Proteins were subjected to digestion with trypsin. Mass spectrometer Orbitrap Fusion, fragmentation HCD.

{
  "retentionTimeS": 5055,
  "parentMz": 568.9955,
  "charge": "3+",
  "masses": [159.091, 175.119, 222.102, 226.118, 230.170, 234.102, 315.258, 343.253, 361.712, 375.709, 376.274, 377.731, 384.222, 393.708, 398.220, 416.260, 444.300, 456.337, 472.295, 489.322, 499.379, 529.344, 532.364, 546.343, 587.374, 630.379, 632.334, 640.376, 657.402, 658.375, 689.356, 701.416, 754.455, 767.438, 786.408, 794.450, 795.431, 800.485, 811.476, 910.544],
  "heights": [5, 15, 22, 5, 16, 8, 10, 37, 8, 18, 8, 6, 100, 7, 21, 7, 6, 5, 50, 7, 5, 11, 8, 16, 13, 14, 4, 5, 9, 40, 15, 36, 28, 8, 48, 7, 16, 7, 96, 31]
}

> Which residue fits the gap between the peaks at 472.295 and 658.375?
The interval measures 186.080 and matches tryptophan (W), residue mass 186.079.

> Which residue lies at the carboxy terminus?
The residue is arginine (R).

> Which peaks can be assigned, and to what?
[(175.119, "y1+"), (416.260, "y3+"), (529.344, "y4+"), (657.402, "y5+"), (754.455, "y6+"), (377.731, "y6++"), (811.476, "y7+"), (910.544, "y8+"), (343.253, "b1+"), (472.295, "b2+"), (658.375, "b3+"), (795.431, "b4+"), (398.220, "b4++"), (794.450, "y7-NH3+"), (315.258, "a1+"), (444.300, "a2+"), (630.379, "a3+"), (767.438, "a4+"), (226.118, "int(PQ)"), (159.091, "imm(W)"), (230.170, "cleaved tag")]

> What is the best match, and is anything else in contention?
(tmt)-LEWHVGPQLQLR (firm)